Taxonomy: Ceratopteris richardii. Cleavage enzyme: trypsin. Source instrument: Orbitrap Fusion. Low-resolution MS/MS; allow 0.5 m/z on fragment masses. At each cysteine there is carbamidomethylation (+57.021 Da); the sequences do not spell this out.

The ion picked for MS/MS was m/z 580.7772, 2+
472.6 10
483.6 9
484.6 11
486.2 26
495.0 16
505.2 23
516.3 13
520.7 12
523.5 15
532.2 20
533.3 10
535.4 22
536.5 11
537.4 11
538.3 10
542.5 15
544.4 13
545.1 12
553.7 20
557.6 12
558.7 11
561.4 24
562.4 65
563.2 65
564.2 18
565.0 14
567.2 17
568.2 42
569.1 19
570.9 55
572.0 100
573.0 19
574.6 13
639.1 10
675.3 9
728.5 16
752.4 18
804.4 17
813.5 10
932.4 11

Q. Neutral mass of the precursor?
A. Evaluating 2 × (m/z − 1.00728) gives 1159.540 Da.

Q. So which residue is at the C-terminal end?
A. The residue is arginine (R).

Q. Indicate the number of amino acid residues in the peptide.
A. A total of 11 residues.

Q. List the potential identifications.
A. NNGAEGIGLCR
Assignment confidence: confident
Close rivals: nothing close

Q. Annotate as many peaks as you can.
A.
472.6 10 unassigned
483.6 9 unassigned
484.6 11 unassigned
486.2 26 b(5)
495.0 16 unassigned
505.2 23 y(4)
516.3 13 unassigned
520.7 12 unassigned
523.5 15 unassigned
532.2 20 unassigned
533.3 10 unassigned
535.4 22 unassigned
536.5 11 unassigned
537.4 11 unassigned
538.3 10 unassigned
542.5 15 unassigned
544.4 13 unassigned
545.1 12 unassigned
553.7 20 unassigned
557.6 12 unassigned
558.7 11 unassigned
561.4 24 unassigned
562.4 65 unassigned
563.2 65 unassigned
564.2 18 unassigned
565.0 14 unassigned
567.2 17 unassigned
568.2 42 unassigned
569.1 19 unassigned
570.9 55 unassigned
572.0 100 precursor-H2O 2+
573.0 19 unassigned
574.6 13 unassigned
639.1 10 unassigned
675.3 9 y(6)
728.5 16 unassigned
752.4 18 unassigned
804.4 17 y(7)
813.5 10 unassigned
932.4 11 y(9)

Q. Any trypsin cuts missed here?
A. No, none.

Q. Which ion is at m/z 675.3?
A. m/z 675.3 is assigned as y(6), that is, the last 6 residues (GIGLCR), charge 1+.